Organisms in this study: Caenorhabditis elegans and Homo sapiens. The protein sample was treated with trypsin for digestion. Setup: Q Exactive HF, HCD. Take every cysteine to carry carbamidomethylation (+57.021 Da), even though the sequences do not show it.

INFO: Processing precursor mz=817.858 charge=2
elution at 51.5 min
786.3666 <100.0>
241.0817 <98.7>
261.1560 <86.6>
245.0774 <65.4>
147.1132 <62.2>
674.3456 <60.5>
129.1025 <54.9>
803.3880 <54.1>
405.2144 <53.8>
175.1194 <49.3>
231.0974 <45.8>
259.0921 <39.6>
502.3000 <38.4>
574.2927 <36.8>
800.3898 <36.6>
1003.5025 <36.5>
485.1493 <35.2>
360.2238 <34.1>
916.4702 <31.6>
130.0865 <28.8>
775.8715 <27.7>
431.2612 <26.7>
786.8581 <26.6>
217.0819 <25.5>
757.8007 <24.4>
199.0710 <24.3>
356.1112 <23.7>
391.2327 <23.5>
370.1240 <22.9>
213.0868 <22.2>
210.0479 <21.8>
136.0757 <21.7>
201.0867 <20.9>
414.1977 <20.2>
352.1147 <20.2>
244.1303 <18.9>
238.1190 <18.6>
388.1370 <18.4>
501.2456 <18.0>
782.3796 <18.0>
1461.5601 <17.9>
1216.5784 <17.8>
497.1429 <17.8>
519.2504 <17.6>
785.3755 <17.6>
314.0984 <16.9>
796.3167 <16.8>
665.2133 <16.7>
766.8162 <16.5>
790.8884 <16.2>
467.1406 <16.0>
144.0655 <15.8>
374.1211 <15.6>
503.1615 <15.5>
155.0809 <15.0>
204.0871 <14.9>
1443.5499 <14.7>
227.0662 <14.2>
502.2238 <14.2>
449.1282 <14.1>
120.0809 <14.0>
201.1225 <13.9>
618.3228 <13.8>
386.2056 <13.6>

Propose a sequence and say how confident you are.
#1 EEEDESLEGDAAVNK | confident, 99%

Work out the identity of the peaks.
129.1025 y1-H2O
130.0865 y1-NH3
147.1132 y1
199.0710 int ES-H2O
201.1225 int SL
217.0819 int ES
227.0662 int ED-H2O
231.0974 a2
241.0817 b2-H2O
244.1303 y2-NH3
245.0774 int ED
259.0921 b2
261.1560 y2
356.1112 int EED-H2O
360.2238 y3
370.1240 b3-H2O
374.1211 int EED
388.1370 b3
431.2612 y4
485.1493 b4-H2O
502.3000 y5
503.1615 b4
674.3456 y7
785.3755 y8-H2O
786.3666 y8-NH3
803.3880 y8
916.4702 y9
1003.5025 y10

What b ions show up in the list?
b2, b3 and b4.

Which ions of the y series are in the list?
y1, y2, y3, y4, y5, y7, y8, y9 and y10.

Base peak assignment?
The peak at m/z 786.3666 is the ion y8-NH3, which here means the last 8 residues (EGDAAVNK), charge 1+ after loss of ammonia.

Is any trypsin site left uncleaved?
It has none.